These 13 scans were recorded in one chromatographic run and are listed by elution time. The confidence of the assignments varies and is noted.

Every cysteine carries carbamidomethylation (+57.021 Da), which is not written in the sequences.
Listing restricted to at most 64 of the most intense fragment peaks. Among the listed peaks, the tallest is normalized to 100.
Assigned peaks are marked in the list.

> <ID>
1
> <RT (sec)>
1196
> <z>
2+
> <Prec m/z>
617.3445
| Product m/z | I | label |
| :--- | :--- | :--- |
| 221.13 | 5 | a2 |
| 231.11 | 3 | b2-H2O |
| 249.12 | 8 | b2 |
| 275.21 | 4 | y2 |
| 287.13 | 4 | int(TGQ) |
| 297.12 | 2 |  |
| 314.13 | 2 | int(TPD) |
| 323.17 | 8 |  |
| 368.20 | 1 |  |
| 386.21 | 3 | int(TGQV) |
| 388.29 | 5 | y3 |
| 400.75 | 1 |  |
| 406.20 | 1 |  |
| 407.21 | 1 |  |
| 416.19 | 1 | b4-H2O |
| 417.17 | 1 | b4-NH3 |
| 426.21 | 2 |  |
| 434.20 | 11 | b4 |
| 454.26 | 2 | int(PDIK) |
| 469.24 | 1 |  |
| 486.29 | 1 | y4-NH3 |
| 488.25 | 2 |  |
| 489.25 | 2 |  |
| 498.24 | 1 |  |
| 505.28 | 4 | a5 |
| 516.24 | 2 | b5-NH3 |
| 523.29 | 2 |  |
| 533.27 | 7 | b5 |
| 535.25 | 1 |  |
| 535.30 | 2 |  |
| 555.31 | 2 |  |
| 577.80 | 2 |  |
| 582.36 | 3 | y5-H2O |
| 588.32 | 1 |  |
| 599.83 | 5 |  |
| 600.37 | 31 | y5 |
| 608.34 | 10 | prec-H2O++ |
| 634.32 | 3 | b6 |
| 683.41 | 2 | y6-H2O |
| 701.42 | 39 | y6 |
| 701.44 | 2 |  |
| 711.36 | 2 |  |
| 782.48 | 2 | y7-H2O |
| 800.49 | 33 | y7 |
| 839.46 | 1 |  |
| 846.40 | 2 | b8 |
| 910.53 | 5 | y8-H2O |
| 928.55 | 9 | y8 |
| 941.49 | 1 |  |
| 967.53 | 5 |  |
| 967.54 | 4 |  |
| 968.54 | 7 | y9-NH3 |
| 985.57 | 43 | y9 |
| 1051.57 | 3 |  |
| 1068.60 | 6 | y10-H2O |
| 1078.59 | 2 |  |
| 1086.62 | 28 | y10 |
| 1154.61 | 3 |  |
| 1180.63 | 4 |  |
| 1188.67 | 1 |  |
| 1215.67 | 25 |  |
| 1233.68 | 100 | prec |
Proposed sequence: FTGQVTPDIKK 99%
Cleavages seen: 8 of 10 | Measured neutral mass: 1232.674 Da

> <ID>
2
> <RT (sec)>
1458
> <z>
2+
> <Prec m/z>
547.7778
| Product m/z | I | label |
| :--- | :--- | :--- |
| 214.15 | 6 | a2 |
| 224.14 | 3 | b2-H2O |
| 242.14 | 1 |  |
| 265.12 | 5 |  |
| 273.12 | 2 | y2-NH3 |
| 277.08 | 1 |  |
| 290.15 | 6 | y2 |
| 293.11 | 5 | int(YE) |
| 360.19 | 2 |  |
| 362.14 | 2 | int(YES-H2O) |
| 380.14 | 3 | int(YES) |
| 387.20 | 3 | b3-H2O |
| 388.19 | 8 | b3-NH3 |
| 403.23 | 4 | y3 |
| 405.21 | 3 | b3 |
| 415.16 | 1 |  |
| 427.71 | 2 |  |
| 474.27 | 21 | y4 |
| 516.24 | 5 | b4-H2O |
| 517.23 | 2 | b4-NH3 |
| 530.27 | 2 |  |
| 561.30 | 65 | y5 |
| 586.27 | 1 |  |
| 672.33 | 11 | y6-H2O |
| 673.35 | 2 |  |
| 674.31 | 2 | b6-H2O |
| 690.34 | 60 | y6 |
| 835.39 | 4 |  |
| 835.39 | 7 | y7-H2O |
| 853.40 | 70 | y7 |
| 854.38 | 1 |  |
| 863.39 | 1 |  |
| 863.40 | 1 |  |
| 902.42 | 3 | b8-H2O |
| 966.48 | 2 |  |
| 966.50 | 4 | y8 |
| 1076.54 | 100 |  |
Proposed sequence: QLYESALDR 99%
Cleavages seen: 7 of 8 | Measured neutral mass: 1093.541 Da

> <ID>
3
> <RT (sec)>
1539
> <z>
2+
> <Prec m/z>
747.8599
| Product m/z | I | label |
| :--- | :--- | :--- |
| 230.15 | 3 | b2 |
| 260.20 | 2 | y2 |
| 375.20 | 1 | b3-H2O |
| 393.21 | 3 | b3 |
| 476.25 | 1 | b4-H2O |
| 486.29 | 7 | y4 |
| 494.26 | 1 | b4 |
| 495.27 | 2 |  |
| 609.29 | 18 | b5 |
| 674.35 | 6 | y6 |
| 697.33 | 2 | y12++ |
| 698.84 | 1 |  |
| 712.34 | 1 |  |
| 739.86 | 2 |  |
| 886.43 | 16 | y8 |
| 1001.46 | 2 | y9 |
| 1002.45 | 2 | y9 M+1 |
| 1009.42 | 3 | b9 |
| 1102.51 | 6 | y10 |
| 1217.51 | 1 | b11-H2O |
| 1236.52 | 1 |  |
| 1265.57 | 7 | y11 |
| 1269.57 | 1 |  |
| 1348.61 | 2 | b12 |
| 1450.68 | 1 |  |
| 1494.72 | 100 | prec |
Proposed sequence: TKYTDPDGMPELK 99%
Cleavages seen: 9 of 12 | Measured neutral mass: 1493.705 Da

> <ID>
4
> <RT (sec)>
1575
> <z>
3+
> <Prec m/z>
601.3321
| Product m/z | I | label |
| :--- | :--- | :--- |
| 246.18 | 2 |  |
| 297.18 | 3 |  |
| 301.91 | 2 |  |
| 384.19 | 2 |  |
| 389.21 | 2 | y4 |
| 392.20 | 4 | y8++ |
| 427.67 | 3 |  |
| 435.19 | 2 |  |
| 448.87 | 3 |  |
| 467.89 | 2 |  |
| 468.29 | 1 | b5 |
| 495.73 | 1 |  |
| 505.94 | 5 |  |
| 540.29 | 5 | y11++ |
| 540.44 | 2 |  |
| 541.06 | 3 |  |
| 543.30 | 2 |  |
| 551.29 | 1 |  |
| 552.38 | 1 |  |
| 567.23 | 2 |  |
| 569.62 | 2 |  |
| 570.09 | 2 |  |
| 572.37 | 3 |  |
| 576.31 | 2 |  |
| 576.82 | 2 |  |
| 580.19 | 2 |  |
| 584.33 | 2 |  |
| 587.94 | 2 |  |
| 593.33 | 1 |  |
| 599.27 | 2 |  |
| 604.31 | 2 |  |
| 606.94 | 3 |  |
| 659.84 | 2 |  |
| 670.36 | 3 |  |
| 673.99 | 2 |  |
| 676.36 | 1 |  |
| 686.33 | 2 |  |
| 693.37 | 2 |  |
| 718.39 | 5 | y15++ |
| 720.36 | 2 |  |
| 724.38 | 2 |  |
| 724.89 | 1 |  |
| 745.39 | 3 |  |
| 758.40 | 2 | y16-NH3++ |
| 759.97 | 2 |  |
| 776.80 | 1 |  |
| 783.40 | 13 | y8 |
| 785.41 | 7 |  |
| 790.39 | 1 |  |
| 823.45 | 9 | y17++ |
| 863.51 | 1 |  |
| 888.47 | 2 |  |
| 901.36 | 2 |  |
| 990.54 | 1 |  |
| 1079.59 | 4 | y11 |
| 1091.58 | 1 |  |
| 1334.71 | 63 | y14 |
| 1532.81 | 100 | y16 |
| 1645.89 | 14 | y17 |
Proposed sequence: GVIPTPSAPAKPPEAQGGK 90%
Cleavages seen: 7 of 18 | Measured neutral mass: 1800.974 Da

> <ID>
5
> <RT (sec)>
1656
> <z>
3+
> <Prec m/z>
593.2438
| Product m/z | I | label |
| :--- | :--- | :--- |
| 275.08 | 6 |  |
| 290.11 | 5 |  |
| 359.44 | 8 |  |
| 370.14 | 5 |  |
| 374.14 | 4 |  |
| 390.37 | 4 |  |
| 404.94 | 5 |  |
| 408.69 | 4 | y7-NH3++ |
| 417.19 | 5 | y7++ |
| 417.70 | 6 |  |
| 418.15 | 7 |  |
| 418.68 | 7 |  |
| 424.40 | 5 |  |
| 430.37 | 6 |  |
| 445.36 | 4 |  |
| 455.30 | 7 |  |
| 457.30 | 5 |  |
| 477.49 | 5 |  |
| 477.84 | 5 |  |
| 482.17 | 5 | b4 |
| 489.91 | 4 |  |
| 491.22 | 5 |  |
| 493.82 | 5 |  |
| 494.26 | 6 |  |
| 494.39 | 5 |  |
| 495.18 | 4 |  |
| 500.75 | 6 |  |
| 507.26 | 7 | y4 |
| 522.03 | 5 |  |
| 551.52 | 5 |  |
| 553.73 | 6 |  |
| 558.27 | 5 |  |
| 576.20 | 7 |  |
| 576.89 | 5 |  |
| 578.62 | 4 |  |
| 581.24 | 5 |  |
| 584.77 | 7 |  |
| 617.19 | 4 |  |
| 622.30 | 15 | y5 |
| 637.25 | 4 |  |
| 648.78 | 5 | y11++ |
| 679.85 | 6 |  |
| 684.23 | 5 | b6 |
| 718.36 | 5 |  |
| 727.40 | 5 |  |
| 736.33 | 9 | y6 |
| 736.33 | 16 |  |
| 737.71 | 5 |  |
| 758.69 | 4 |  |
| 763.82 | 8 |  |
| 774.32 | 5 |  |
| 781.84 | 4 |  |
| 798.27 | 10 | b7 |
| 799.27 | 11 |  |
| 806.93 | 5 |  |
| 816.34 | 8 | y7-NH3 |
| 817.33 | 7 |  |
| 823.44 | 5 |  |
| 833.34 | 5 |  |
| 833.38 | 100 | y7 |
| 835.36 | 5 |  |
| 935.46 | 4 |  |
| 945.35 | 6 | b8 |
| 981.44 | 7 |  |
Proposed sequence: GCYTSDNFPNDSLCK 99%
Cleavages seen: 7 of 14 | Measured neutral mass: 1776.710 Da

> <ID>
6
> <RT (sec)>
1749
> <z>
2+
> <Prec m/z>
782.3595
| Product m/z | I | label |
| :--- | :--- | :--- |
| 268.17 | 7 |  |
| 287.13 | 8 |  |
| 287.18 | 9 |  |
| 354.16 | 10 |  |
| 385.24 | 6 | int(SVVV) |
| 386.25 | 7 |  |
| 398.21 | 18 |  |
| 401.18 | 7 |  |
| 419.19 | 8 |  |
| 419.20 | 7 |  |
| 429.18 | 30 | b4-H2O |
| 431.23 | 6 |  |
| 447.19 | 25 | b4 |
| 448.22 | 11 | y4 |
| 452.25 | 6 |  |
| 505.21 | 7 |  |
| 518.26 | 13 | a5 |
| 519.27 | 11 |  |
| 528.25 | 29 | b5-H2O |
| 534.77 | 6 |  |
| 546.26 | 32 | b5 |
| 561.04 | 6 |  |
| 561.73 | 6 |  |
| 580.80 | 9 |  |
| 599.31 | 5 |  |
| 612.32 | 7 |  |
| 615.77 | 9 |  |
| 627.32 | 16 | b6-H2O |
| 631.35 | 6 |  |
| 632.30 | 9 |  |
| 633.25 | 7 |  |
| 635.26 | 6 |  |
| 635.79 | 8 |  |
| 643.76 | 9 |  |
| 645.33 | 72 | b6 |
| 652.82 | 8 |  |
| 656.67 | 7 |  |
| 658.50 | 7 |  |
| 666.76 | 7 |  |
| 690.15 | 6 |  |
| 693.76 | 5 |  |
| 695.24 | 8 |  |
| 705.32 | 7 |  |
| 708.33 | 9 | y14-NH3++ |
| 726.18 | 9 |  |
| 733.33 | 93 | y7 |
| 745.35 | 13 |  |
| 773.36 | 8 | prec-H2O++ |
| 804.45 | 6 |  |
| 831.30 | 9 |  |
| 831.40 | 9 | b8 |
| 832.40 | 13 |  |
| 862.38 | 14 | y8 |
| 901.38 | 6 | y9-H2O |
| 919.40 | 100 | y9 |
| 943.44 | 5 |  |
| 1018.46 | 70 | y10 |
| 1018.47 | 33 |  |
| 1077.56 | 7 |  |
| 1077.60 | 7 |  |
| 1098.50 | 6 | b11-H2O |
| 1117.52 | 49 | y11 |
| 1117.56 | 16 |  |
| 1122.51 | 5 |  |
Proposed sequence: MESVVVGEPGMSEGR 90%
Cleavages seen: 6 of 14 | Measured neutral mass: 1562.704 Da

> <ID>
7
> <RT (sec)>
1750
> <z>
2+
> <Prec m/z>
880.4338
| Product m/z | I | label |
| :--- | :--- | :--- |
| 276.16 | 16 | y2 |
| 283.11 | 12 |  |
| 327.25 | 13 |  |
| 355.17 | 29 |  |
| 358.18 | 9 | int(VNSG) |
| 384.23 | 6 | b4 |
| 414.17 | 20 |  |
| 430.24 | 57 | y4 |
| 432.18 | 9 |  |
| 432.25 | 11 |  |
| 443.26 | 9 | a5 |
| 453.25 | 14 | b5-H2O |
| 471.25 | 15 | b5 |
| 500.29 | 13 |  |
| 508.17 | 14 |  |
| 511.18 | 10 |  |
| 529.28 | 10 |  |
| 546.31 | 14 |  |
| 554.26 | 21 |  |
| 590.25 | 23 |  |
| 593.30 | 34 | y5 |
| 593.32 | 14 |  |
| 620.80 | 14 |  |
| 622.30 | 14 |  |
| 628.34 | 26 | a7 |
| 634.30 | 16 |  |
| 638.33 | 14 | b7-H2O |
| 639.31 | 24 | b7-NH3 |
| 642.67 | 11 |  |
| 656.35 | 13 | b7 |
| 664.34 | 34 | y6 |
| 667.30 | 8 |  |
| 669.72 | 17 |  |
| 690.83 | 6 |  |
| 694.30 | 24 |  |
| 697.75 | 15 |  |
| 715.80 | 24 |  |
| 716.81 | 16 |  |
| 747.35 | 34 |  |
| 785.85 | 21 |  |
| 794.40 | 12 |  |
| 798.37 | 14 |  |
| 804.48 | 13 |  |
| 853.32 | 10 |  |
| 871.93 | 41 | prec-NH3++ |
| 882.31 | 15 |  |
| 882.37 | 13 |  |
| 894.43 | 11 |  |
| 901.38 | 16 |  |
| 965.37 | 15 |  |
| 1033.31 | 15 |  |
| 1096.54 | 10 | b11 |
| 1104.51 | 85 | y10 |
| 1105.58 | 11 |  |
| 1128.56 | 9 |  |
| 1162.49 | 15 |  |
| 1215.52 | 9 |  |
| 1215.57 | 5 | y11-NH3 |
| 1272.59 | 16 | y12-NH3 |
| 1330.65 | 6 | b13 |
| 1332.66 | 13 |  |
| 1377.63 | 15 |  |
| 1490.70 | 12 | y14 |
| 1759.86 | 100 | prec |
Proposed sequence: GLVNSGQPDVEAYPGTR 99%
Cleavages seen: 8 of 16 | Measured neutral mass: 1758.853 Da

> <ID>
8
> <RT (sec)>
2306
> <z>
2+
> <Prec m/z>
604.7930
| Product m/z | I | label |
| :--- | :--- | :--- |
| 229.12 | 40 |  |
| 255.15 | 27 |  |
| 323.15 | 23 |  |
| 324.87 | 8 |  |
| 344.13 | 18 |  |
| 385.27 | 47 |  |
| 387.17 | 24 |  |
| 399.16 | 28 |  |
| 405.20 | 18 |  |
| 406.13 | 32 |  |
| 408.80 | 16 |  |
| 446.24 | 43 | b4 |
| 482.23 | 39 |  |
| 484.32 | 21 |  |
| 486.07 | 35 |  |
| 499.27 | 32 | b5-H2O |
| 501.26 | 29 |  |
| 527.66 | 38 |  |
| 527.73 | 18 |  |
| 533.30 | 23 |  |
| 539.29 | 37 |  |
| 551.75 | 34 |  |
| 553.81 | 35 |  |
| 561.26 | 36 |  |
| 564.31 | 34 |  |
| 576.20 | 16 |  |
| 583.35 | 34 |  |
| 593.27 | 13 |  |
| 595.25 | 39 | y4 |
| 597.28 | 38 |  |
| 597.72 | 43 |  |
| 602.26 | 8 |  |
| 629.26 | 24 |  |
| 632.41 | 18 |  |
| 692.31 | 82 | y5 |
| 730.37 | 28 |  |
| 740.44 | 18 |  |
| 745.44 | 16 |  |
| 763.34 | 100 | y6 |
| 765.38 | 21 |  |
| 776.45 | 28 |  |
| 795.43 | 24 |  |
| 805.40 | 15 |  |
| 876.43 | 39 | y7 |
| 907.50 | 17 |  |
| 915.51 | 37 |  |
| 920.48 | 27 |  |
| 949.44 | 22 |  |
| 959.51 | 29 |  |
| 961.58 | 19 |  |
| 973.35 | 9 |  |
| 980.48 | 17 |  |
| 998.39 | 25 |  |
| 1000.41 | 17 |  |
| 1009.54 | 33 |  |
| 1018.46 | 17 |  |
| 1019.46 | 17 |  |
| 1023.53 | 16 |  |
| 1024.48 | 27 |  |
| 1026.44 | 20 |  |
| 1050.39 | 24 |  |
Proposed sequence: GQFLAPWDM[Oxidation]K 90%
Cleavages seen: 4 of 9 | Measured neutral mass: 1207.571 Da

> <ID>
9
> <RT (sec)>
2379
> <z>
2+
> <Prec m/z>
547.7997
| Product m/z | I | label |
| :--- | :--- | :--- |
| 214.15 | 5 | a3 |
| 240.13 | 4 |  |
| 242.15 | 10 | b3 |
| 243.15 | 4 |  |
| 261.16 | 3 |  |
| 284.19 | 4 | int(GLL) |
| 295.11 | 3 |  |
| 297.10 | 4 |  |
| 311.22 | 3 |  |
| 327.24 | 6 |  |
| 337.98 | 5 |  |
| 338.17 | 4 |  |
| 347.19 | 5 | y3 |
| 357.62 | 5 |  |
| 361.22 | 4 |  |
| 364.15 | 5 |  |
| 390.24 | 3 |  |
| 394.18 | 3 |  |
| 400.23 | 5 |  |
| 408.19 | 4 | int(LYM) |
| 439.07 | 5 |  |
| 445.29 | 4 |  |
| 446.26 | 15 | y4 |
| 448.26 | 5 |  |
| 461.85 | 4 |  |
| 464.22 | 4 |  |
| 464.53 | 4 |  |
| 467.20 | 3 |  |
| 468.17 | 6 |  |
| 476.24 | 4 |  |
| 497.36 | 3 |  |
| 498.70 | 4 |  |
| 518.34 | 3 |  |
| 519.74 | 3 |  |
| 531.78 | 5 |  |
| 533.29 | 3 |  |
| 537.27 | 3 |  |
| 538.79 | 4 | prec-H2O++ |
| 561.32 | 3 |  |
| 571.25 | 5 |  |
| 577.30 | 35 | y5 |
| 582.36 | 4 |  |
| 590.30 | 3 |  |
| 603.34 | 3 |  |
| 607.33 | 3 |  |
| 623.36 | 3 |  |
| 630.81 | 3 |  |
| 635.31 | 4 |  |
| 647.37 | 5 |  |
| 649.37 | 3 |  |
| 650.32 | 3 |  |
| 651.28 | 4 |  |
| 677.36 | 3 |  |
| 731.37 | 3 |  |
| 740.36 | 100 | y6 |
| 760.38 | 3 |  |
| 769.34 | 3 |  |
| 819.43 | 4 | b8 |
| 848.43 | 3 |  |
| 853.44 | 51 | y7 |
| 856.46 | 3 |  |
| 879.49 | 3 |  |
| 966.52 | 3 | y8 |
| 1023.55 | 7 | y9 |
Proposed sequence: AGLLYMVAEK 99%
Cleavages seen: 8 of 9 | Measured neutral mass: 1093.585 Da

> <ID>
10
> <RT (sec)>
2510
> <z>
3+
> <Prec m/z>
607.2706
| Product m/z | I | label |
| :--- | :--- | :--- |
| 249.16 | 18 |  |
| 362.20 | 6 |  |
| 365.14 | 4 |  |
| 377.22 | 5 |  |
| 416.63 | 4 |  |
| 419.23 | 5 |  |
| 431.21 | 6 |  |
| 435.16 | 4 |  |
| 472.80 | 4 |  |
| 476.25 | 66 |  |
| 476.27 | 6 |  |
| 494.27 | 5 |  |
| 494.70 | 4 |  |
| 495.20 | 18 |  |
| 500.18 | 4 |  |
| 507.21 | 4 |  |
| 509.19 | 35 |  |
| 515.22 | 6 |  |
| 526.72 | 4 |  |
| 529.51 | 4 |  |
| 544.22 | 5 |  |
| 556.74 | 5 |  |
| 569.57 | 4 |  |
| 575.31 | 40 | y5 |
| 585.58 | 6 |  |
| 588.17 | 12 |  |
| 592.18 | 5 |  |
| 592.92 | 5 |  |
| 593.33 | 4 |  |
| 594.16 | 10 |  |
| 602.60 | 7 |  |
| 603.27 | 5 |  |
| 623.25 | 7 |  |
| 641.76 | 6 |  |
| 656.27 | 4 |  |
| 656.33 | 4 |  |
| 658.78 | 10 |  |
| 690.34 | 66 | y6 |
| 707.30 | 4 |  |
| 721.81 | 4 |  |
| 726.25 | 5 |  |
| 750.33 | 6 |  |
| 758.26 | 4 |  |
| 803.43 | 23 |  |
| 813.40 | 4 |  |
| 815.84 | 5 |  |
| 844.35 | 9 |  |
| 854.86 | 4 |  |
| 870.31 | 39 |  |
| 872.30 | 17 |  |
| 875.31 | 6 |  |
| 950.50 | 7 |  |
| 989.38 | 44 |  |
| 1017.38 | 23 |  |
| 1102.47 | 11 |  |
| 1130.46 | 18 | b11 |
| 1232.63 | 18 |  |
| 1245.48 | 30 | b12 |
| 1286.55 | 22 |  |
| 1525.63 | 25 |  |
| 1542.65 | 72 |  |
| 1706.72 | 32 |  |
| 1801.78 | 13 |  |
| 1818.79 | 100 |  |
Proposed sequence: EVM[Oxidation]GATNPENADEGTIR 60%
Measured neutral mass: 1818.790 Da

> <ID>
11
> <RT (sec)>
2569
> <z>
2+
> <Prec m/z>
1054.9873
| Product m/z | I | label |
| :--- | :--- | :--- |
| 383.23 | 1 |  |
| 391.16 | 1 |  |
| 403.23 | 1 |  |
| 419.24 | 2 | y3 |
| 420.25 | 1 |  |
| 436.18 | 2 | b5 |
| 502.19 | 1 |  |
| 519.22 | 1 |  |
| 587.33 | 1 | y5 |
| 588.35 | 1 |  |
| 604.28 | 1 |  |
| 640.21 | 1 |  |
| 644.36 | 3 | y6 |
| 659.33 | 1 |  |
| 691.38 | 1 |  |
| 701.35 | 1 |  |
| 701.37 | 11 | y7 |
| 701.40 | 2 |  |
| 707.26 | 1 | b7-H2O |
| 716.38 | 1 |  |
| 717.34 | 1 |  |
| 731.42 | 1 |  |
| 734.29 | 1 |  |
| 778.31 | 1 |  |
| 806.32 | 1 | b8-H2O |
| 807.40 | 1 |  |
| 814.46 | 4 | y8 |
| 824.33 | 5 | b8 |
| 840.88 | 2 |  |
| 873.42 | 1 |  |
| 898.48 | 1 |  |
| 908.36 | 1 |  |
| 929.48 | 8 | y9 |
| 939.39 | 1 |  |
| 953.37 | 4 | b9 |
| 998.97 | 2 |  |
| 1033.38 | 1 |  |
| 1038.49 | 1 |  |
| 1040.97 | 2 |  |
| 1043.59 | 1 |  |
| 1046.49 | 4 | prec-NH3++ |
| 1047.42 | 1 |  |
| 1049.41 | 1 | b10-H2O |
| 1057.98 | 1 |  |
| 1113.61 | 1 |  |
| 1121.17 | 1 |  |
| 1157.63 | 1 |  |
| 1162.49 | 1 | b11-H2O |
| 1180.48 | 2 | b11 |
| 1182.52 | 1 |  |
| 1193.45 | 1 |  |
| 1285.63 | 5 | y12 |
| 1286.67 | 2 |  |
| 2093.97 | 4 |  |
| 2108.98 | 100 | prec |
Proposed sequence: GGSYAECVENIDIGGPAMIR 90%
Cleavages seen: 9 of 19 | Measured neutral mass: 2107.960 Da

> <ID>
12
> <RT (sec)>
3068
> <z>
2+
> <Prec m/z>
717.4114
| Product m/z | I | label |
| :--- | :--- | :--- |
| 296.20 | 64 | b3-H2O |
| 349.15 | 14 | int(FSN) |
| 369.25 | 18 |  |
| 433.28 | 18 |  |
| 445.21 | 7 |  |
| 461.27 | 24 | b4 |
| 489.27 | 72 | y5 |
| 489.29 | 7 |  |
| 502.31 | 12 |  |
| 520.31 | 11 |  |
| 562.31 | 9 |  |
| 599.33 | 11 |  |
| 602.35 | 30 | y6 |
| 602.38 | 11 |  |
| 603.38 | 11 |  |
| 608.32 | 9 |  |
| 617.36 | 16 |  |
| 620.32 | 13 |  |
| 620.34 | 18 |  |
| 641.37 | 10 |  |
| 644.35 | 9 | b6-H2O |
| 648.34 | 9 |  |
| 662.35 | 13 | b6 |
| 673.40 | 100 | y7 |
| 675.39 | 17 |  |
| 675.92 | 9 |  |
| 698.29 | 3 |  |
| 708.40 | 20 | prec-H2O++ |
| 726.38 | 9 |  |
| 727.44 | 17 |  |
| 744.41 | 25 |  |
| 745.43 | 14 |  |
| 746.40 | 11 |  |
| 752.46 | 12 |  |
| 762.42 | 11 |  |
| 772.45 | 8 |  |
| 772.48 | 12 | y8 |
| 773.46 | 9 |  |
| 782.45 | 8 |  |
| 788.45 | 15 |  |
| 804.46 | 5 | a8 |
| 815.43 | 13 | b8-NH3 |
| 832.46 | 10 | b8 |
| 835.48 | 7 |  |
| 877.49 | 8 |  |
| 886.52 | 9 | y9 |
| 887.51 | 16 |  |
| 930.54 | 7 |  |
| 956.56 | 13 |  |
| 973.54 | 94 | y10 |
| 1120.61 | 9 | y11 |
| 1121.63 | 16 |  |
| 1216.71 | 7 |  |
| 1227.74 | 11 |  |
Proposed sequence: LSLFSNVALGSLGR 99%
Cleavages seen: 7 of 13 | Measured neutral mass: 1432.808 Da

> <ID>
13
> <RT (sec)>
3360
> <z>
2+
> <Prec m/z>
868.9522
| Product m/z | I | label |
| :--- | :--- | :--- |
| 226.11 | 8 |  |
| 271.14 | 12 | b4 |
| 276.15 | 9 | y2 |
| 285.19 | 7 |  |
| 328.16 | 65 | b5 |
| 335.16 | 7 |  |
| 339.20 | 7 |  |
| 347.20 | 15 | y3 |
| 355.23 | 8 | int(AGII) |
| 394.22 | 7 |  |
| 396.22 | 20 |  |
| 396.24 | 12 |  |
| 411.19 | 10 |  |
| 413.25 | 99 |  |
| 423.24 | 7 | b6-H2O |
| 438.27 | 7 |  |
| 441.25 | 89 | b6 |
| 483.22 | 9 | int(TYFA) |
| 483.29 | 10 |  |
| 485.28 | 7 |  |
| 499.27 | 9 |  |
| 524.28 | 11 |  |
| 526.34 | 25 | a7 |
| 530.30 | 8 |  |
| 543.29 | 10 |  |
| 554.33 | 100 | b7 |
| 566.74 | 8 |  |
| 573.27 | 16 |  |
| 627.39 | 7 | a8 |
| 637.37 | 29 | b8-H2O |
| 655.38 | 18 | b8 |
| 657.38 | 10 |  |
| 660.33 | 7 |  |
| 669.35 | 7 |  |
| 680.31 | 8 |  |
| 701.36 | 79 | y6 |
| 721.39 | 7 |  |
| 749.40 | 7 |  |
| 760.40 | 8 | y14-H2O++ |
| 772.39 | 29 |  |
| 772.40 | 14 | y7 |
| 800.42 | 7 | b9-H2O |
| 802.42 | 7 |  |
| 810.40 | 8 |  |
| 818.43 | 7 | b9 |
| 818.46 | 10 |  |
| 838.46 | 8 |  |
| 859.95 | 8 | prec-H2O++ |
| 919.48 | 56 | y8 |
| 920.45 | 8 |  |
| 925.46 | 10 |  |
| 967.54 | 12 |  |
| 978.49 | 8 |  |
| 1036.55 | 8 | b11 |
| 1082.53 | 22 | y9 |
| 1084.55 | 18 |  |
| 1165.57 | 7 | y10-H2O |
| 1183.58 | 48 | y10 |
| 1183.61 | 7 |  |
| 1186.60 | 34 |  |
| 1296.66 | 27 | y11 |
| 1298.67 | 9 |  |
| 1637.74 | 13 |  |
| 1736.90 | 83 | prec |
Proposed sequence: AGAAGIITYFAPWAAEK 99%
Cleavages seen: 10 of 16 | Measured neutral mass: 1735.890 Da

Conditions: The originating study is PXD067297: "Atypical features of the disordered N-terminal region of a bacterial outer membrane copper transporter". The sample comes from Caulobacter vibrioides NA1000. The sample: strain: NA1000; medium: PYE. Enzyme used for proteolysis: trypsin. The mass spectrometer was timsTOF Pro.